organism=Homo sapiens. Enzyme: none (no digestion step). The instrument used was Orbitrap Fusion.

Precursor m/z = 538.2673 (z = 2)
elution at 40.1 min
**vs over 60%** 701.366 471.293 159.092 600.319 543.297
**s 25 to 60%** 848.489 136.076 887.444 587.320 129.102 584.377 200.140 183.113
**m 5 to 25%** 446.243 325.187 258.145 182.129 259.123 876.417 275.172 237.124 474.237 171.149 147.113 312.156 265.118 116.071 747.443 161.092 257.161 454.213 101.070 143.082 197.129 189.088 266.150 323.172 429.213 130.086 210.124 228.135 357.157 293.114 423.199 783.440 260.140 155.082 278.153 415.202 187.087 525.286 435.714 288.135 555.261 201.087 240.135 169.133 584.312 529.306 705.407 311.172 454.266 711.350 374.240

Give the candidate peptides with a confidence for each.
STWTGPPAMK (0.99)

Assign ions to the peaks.
147.113,y1
278.153,y2
446.243,y4
543.297,y5
600.319,y6
701.366,y7
887.444,y8
189.088,b2
129.102,y1-H2O
130.086,y1-NH3
429.213,y4-NH3
435.714,y8-NH3(2+)
357.157,b3-H2O
161.092,a2
266.150,internal PPA
323.172,internal GPPA
159.092,imm W
Looks chimeric with: QVTYLPVQK (2+, m/z 538.31): b2 228.135, y2 275.172, y3 374.240, y4 471.293, y5 584.377, y6 747.443, y7 848.489